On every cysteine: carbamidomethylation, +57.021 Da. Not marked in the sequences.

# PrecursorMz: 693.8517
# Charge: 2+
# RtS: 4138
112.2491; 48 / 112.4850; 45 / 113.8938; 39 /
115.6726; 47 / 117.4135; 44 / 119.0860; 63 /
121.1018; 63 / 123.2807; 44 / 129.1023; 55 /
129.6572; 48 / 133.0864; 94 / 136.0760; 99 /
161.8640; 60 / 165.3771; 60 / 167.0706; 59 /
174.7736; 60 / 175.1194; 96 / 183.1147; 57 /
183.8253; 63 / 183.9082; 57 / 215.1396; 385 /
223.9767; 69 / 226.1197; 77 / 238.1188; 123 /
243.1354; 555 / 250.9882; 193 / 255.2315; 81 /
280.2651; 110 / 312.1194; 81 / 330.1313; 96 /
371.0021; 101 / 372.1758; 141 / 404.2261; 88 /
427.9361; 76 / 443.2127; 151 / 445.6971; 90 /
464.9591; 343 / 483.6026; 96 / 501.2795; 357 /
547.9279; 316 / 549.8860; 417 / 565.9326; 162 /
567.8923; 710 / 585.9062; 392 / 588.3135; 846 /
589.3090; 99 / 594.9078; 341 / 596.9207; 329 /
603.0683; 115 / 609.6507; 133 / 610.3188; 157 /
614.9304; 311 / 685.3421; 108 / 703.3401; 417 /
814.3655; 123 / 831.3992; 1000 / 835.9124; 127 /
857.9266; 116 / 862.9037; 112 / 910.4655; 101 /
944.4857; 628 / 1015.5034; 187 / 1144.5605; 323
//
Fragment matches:
175.12 → y_1+
215.14 → a_2+
226.12 → int. PQ
243.14 → b_2+
312.12 → int. EEA-H2O
330.13 → int. EEA
372.18 → b_3+
404.23 → y_3+
443.21 → b_4+
501.28 → y_4+
588.31 → y_5+
685.34 → precursor-NH3++
703.34 → y_6+
814.37 → y_7-NH3+
831.40 → y_7+
944.49 → y_8+
1015.50 → y_9+
1144.56 → y_10+
Best candidate: LEEALQDSPQTR 0.99
PTMs: none; Elemental formula: C57H95N17O23; Monoisotopic mass: 1385.6787 Da; Intensity explained: 47%; Protein match: DCC-interacting protein 13-beta (APPL2, Q8NEU8); Location: 9-20; Taxon: Homo sapiens; Observed mass: 1385.689 Da; Order not shown by the fragments: L1-E2, Q10-T11

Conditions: The sample was obtained from Homo sapiens. Peptide fragmentation: HCD.